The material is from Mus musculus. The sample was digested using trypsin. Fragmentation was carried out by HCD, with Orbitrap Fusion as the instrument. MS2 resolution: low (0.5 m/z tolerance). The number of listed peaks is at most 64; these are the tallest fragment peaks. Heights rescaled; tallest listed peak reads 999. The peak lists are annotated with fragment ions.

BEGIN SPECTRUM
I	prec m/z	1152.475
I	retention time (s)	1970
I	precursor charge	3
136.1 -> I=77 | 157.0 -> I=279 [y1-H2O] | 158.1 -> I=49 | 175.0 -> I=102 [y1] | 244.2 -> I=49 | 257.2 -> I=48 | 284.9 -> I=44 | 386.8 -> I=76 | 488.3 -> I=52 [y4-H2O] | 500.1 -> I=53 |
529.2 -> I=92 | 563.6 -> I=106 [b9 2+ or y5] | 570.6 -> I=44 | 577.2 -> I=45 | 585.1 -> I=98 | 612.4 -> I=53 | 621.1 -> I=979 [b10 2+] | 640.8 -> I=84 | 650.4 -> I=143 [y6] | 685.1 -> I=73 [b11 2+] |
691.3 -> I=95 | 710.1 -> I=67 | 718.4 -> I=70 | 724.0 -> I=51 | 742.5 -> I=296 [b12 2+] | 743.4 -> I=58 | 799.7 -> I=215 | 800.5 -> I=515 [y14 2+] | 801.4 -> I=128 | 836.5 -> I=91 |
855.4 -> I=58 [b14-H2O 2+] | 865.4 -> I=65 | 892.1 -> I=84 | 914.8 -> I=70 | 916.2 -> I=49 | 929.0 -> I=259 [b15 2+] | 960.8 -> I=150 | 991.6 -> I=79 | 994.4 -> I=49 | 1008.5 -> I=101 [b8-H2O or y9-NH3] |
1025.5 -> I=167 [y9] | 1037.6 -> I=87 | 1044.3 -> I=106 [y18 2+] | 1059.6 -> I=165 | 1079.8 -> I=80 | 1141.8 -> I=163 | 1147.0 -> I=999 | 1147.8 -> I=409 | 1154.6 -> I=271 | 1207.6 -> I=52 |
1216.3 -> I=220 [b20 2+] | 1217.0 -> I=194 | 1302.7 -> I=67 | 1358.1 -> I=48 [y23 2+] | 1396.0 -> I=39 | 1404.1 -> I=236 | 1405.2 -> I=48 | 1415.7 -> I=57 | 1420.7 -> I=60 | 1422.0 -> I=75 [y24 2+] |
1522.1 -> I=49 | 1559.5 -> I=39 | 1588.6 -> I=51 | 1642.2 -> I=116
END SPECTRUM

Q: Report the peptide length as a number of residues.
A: 29 amino acid residues.

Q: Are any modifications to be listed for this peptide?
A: No, none to report.

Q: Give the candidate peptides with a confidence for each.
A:
#1 RQEAQQREVDQDDEENSEEDEMDSGTMVR: confident, 99%

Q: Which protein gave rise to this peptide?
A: Serine/threonine-protein kinase 4 (Stk4, Q9JI11), residues 304 to 332.

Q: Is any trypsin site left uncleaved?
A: The enzyme failed to cut after R1 and R7, giving a count of 2.